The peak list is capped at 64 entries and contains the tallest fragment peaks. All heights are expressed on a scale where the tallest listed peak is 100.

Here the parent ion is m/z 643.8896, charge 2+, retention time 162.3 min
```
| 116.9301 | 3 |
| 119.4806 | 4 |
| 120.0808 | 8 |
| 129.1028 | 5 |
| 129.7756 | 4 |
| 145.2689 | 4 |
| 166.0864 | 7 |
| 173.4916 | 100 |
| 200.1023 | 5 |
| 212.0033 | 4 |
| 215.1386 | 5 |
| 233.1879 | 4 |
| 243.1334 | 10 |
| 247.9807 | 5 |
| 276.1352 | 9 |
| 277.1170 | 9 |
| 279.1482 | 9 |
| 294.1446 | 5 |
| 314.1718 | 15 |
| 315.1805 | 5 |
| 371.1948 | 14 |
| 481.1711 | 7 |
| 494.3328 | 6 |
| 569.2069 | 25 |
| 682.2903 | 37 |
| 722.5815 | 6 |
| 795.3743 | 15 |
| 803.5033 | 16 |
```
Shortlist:
- [+27.9949]-TLAGLPLLVAYK - toss-up
Observed mass: 1285.765 Da
Identified fragments: y7 803.5033 | b3 314.1718 | b4 371.1948 | b2 243.1334 | a2 215.1386 | y1-H2O 129.1028

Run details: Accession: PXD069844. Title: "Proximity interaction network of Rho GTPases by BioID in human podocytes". Sample origin: Homo sapiens. Sample details: material: immortalized podocytes, streptavidin pulldown. The sample was digested using trypsin. These spectra were measured on Orbitrap Fusion.